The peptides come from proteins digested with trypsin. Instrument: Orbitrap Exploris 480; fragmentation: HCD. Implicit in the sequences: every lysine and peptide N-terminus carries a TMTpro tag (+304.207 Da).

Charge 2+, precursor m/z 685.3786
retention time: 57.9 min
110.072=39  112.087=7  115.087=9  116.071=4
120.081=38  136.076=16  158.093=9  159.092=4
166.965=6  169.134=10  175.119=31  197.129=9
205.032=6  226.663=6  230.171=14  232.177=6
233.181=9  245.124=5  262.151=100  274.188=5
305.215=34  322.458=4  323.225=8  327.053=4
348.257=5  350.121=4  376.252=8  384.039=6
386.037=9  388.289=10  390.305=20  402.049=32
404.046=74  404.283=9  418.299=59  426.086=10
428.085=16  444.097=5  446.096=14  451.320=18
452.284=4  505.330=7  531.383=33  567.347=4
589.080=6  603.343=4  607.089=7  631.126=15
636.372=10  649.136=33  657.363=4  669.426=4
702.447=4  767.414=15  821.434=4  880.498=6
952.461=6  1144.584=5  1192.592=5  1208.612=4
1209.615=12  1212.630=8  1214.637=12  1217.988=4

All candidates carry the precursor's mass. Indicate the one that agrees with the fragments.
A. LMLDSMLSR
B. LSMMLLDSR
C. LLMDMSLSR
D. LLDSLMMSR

The answer is B.

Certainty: very strong, 99%
Ions assigned:
y2: 262.15
b1: 418.30
intact tag: 305.22
y1: 175.12
a1: 390.31
b4: 767.41
b3: 636.37
y1-NH3: 158.09
b2: 505.33
imm. R-NH3: 112.09
b5: 880.50
y8: 952.46
y2-NH3: 245.12
y5: 603.34
internal SMM: 350.12